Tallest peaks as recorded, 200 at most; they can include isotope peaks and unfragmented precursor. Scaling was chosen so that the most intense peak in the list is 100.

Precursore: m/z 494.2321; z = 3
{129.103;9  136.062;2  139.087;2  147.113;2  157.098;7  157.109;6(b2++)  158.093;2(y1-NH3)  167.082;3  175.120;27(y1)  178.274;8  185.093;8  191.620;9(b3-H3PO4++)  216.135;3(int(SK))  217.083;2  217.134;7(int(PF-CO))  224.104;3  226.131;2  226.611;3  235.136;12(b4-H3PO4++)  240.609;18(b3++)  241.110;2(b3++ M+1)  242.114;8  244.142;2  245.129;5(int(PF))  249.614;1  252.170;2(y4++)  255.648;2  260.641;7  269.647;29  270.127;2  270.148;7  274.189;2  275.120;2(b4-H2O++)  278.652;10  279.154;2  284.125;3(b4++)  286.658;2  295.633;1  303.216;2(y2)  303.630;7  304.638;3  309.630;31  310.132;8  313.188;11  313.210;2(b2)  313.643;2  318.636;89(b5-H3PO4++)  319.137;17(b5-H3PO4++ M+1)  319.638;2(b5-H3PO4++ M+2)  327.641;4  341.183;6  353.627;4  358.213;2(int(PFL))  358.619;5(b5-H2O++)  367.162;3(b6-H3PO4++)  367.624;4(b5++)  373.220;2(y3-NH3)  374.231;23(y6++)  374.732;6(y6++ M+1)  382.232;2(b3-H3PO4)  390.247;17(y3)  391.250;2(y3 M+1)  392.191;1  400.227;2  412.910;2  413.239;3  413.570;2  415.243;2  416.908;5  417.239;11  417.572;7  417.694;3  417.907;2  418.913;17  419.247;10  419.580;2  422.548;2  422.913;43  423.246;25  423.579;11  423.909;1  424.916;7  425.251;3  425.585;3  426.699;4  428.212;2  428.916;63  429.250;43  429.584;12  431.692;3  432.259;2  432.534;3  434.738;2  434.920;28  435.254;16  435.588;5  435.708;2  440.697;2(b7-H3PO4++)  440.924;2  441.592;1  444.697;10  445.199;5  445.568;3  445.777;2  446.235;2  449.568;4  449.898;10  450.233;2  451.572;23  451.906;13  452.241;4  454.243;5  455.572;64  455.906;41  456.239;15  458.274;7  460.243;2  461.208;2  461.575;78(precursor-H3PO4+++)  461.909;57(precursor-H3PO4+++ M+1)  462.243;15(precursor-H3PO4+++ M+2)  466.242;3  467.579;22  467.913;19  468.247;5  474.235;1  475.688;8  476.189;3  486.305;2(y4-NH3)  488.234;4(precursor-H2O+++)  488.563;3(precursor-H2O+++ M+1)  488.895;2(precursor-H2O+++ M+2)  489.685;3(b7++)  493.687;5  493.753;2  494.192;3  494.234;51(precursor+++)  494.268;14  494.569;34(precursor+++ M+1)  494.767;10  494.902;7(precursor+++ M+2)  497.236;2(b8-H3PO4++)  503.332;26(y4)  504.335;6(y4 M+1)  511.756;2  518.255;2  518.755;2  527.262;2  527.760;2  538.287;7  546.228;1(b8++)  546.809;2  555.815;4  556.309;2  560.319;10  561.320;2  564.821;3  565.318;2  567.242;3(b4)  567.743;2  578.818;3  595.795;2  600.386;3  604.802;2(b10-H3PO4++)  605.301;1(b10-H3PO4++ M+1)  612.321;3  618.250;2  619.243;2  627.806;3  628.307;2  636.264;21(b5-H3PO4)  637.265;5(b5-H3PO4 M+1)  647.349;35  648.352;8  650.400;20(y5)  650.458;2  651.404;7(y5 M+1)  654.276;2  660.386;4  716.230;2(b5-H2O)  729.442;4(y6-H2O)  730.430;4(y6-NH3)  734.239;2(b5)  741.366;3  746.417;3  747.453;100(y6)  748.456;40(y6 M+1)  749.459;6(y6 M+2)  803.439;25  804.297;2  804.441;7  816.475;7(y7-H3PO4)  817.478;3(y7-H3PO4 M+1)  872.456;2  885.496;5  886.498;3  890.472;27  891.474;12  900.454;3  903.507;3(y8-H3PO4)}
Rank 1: RRS[Phospho]SS[Phospho]PFLSKR
Confidence: 0.95
Close rivals: n/a
Chemical formula: C56H99N21O22P2
Monoisotopic mass: 1479.6749 Da
Mass error: -0.3 ppm
Explained intensity: 43%
Neutral mass: 1479.674 Da

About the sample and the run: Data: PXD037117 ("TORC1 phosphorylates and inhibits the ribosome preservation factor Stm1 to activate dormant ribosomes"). The study covers Saccharomyces cerevisiae and Homo sapiens. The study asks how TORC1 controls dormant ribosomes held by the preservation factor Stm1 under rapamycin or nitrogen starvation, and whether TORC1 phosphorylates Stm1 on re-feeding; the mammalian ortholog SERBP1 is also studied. Conditions of this sample: extract: phosphopeptides (Fe(III)-IMAC enrichment). MS instrument: Orbitrap Fusion Lumos.